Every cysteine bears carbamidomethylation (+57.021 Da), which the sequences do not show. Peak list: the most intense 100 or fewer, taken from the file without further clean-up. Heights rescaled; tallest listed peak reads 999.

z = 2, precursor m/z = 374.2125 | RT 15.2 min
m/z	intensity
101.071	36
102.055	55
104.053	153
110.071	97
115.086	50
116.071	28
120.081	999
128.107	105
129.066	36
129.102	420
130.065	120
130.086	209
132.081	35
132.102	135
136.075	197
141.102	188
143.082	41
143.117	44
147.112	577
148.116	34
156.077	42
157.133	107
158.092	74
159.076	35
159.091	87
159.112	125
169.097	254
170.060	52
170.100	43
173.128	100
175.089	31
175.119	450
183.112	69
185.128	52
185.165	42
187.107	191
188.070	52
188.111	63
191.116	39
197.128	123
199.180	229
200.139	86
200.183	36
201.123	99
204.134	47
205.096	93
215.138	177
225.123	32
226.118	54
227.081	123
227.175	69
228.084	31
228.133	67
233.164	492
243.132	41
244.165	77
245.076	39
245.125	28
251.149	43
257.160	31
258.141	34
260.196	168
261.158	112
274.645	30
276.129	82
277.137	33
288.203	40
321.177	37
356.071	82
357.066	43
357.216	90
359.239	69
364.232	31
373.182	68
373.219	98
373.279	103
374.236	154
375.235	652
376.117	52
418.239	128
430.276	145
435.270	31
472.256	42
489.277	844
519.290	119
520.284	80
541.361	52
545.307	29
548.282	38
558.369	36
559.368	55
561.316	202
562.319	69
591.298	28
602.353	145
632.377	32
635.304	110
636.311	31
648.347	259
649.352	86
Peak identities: y1 +R at 175.12; y3 +IA at 359.24; y4 +A at 430.28; y5 +M at 561.32; y6 +S at 648.35; b2 +VS at 187.11; y1-17 at 158.09; b2-18 at 169.10; a2 at 159.11; imm M at 104.05; b2-18 isotope at 170.10; b2 isotope at 188.11; y5 isotope at 562.32; y6 isotope at 649.35
Assignment: VSMAIAR
Confidence: confident
Other possibilities: nothing close
Modified residues: none | Chemical formula: C31H58N10O9S | Calculated mass: 746.4109 Da | Intensity explained: 18% | Bond coverage: 5 of 6 | Observed mass: 746.410 Da

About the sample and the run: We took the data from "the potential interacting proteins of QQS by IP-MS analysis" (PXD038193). This sample is of Arabidopsis thaliana origin. Conditions of this sample: material: anthers; time: flower stage 12-15; genotype: QQS overexpression (35S:QQS-GFP); extract: anti-GFP immunoprecipitation. Proteolytic enzyme: trypsin. MS instrument: LTQ | fragmentation: HCD.